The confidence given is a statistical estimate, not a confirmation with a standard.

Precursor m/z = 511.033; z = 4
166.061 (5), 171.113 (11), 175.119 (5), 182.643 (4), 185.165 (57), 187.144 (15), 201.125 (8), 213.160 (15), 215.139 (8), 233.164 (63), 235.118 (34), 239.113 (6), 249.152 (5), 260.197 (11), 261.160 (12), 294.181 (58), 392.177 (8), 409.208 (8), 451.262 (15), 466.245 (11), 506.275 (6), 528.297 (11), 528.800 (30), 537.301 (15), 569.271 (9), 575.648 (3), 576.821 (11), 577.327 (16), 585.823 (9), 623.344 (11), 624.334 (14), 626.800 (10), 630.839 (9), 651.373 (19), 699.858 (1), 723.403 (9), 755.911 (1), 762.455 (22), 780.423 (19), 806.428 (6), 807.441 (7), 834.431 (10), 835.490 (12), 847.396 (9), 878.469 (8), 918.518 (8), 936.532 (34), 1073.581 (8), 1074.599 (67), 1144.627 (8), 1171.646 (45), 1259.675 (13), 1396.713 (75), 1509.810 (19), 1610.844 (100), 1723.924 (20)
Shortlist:
1. GLFITIHDKDHIYEVLK, probability 0.99
Molecular formula: C96H149N23O26
Measured neutral mass: 2040.103 Da
Order taken from the database: G1-L2, K9-D10, H11-I12, Y13-V15, L16-K17
Ions assigned: y2 (260.197), y5 (651.373), y7^2 (451.262), y9 (1144.627), y10 (1259.675), y11 (1396.713), y11^3 (466.245), y12 (1509.810), y13 (1610.844), y14 (1723.924), y15^3 (624.334), b2 (171.113)

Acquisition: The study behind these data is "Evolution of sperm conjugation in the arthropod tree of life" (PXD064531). The sample: organism: Cuerna striata; material: spermatostyles (pooled from several males); extract: SDS-PAGE gel slice, in-gel tryptic digest; fraction: gel slice 3. Proteolysis: trypsin. The instrument used was Orbitrap Fusion Lumos.